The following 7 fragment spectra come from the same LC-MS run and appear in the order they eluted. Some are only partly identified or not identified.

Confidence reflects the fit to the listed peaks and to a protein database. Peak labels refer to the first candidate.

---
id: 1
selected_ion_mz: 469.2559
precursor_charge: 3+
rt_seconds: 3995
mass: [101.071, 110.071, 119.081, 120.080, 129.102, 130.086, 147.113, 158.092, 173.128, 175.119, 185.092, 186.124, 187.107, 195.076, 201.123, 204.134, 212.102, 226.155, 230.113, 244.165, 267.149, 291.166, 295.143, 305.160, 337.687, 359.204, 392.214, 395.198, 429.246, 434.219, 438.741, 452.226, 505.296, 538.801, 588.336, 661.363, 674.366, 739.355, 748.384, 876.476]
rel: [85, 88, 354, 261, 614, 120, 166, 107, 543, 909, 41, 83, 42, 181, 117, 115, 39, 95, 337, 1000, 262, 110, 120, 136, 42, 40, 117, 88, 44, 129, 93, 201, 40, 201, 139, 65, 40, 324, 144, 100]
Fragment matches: 147.11 y1, 204.13 y2, 291.17 y3, 392.21 y4, 505.30 y5, 748.38 y7, 876.48 y8, 438.74 y8²⁺, 538.80 y10²⁺, 588.34 y11²⁺, 129.10 y1-H2O, 130.09 y1-NH3, 186.12 y2-H2O, 187.11 y2-NH3, 101.07 Imm-Q
Proposed peptide: TQ[Deamidated]VSLKDQITSGK, 65%; alternatively TQVSLKDQITSGK at M+1, 30%
Deamidation and a 13C precursor both add about 1 Da.

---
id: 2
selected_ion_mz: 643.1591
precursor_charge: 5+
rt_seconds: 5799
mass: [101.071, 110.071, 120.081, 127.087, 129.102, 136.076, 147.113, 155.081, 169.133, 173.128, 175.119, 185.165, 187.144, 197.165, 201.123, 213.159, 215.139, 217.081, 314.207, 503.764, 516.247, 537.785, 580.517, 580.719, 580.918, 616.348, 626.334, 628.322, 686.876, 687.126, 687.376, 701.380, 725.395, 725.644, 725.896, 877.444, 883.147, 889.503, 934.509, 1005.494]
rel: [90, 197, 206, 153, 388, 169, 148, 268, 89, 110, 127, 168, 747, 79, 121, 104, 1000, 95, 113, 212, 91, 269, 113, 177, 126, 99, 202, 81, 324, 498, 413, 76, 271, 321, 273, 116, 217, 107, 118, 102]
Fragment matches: 175.12 y1, 877.44 y8, 1005.49 y9, 628.32 y11²⁺, 883.15 y25³⁺, 934.51 y27³⁺, 580.52 y28⁵⁺, 215.14 b2, 314.21 b3, 187.14 a2, 101.07 Imm-Q, 110.07 Imm-H, 580.72 y28⁵⁺ 13C, 580.92 y28⁵⁺ 13C2
Proposed peptide: TLVPGPPGSSRPVKGQVVTVHLQTSLENGTR, 90%

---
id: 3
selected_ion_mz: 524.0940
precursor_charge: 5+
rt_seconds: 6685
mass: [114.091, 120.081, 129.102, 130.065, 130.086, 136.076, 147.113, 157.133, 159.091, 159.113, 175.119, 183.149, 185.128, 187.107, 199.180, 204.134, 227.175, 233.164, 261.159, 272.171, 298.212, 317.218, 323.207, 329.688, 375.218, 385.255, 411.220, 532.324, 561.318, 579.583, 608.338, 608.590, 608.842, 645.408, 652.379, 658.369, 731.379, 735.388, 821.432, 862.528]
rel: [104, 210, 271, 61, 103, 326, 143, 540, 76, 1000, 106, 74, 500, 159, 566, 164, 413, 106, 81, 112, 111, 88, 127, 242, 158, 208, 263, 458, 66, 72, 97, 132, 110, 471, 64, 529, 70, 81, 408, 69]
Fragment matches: 147.11 y1, 204.13 y2, 317.22 y3, 159.11 y3²⁺, 735.39 y13²⁺, 187.11 b2, 129.10 y1-H2O, 130.09 y1-NH3, 136.08 Imm-Y
Proposed peptide: SVDGPIRLPIVDKYKDM[Oxidation]GTVVLGK, 90%

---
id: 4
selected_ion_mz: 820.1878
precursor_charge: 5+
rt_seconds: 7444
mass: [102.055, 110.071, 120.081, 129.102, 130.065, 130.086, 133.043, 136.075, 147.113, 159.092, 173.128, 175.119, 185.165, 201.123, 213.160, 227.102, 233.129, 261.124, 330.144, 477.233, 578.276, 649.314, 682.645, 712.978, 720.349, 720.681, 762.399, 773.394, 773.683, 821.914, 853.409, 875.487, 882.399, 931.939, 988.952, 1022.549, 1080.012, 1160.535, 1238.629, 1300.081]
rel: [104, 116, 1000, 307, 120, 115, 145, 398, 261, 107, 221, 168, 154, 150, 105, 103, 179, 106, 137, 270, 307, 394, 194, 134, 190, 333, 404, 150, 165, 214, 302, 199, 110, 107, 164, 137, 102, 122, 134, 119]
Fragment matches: 147.11 y1, 477.23 y5, 578.28 y6, 649.31 y7, 762.40 y8, 875.49 y9, 1022.55 y10, 1238.63 y12, 882.40 b17²⁺, 931.94 b18²⁺, 988.95 b19²⁺, 712.98 b20³⁺, 129.10 y1-H2O, 130.09 y1-NH3, 1160.54 b22-NH3²⁺, 173.13 int LS-CO, 201.12 int LS, 233.13 int PY-CO, 261.12 int PY, 102.06 Imm-E, 110.07 Imm-H, 120.08 Imm-F, 133.04 Imm-C(cam), 136.08 Imm-Y
Proposed peptide: SNNTSKPSHSVDAHTAEVNC[Carbamidomethyl]LSFNPYSEFILATGSADK at M+1, 80%; alternatively SNNTSKPSHSVDAHTAEVNC[Carbamidomethyl]LSFN[Deamidated]PYSEFILATGSADK, 5%

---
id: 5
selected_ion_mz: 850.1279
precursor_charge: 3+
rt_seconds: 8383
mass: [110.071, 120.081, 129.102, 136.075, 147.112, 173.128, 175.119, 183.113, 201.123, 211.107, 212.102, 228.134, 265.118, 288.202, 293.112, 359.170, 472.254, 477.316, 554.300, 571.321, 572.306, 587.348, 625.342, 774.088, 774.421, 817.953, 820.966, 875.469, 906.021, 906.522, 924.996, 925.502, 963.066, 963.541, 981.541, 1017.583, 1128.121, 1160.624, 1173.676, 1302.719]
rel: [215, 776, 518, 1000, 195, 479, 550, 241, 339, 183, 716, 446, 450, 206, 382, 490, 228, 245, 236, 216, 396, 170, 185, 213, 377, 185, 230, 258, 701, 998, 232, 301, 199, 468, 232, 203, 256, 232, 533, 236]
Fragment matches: 175.12 y1, 288.20 y2, 554.30 y4, 625.34 y5, 906.52 y8, 963.54 y9, 1173.68 y11, 587.35 y11²⁺, 1302.72 y12, 817.95 y15²⁺, 875.47 y16²⁺, 925.00 y17²⁺, 981.54 y18²⁺, 1160.62 y21²⁺, 774.09 y21³⁺, 228.13 b2, 211.11 b2-NH3, 212.10 int NP, 359.17 int PNF, 472.25 int PNFL, 571.32 int PNFLV, 110.07 Imm-H, 120.08 Imm-F, 774.42 y21³⁺ 13C, 925.50 y17²⁺ 13C
Proposed peptide: LNPNFLVDFGKEPLGPALAHELR at M+1, 85%

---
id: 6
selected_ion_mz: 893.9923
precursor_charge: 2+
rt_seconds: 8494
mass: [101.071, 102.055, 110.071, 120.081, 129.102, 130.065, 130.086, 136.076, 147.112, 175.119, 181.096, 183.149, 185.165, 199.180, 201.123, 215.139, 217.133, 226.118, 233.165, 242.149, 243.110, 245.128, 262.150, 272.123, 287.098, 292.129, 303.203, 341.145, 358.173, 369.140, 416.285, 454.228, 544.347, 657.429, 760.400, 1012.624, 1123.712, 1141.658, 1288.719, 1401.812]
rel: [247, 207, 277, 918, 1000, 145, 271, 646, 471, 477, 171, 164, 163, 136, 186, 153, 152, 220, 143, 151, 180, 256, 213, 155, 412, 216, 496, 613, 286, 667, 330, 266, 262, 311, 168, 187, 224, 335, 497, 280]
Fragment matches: 147.11 y1, 303.20 y3, 416.29 y4, 544.35 y5, 657.43 y6, 1012.62 y9, 1141.66 y10, 1288.72 y11, 1401.81 y12, 287.10 b3, 129.10 y1-H2O, 130.09 y1-NH3, 369.14 b4-NH3, 242.15 int QL, 243.11 int NQ, 272.12 int N[Deamidated]GV, 101.07 Imm-Q, 102.06 Imm-E, 120.08 Imm-F
Proposed peptide: NN[Deamidated]GVLFENQLLQIGVK, 95%

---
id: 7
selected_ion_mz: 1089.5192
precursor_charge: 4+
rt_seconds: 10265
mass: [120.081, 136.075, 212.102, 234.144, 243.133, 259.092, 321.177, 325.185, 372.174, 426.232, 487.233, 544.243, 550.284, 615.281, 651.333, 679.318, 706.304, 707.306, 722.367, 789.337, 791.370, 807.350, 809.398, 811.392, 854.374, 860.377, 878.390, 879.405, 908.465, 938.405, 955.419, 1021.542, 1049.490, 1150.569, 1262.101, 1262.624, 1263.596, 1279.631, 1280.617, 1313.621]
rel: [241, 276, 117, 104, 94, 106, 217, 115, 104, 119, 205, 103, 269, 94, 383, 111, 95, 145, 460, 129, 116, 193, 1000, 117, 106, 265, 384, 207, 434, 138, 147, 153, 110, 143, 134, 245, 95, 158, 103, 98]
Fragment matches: 234.14 y2, 321.18 y3, 550.28 y5, 651.33 y6, 722.37 y7, 809.40 y8, 908.47 y9, 1021.54 y10, 1279.63 y12, 807.35 b7, 878.39 b8, 789.34 b7-H2O, 860.38 b8-H2O, 212.10 int PN, 243.13 int EL, 259.09 int EE, 325.19 int PLN, 372.17 int LEE, 426.23 int TPLN, 706.30 int PQSYET, 120.08 Imm-F, 136.08 Imm-Y
Proposed peptide: TSQTM[Oxidation]ELAPNFQGYFTPLNTPQSYETLEELVSATTQSSK, 90%

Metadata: Sample origin: Homo sapiens. The protease here was trypsin. Note that fragmentation was by HCD.